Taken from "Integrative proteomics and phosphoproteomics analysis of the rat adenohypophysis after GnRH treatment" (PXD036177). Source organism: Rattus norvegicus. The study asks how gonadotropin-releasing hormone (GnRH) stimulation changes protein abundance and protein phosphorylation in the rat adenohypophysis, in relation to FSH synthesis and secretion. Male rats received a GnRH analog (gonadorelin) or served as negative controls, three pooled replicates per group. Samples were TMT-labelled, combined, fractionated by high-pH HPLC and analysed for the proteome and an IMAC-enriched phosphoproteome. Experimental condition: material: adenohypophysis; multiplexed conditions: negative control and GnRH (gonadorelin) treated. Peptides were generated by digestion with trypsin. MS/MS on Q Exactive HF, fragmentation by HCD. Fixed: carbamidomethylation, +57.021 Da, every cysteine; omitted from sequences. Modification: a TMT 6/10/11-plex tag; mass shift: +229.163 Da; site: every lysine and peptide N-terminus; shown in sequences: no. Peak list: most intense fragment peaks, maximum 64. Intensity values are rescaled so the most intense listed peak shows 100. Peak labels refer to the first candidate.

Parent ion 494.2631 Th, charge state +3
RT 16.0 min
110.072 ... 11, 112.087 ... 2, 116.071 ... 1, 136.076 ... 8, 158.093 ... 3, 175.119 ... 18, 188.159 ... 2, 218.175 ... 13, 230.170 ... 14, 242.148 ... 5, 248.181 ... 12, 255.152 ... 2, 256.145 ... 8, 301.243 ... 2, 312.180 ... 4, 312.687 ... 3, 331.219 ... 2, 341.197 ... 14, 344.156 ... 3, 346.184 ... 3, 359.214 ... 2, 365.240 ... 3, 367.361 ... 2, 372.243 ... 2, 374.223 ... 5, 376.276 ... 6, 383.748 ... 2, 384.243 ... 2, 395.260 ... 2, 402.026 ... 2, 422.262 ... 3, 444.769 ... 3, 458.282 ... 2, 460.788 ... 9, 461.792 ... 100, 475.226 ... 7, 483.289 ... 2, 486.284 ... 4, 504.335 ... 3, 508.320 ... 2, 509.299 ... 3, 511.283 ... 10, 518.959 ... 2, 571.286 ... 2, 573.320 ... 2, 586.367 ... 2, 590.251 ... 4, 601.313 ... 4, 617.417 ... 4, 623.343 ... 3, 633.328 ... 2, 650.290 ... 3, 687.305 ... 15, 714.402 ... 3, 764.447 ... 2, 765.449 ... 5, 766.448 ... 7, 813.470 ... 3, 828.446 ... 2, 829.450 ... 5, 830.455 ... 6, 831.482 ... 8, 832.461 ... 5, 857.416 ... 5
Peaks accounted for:
| m/z | ion |
|---|---|
| 175.119 | y1 +R |
| 346.184 | y3 +GN |
| 475.226 | y4 +E |
| 590.251 | y5 +D |
| 687.305 | y6 +P |
| 344.156 | y6 2+ |
| 857.416 | y8 +GL |
| 374.223 | b2 +SG |
| 511.283 | b3 +H |
| 256.145 | b3 2+ |
| 312.687 | b4 2+ +L |
| 341.197 | b5 2+ +G |
| 158.093 | y1-NH3 |
| 483.289 | a3 |
| 110.072 | imm(H) |
| 112.087 | imm(R-NH3) |
| 230.170 | whole tag |
Call: SGHLGLPDEGNR (99%)
PTMs: only the fixed ones | Molecular formula: C59[13C]4H102N19[15N]O21 | Error: +2.8 ppm | Share of listed intensity explained: 32% | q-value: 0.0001 | Order not fixed by the main ion series: S1-G2, G10-N11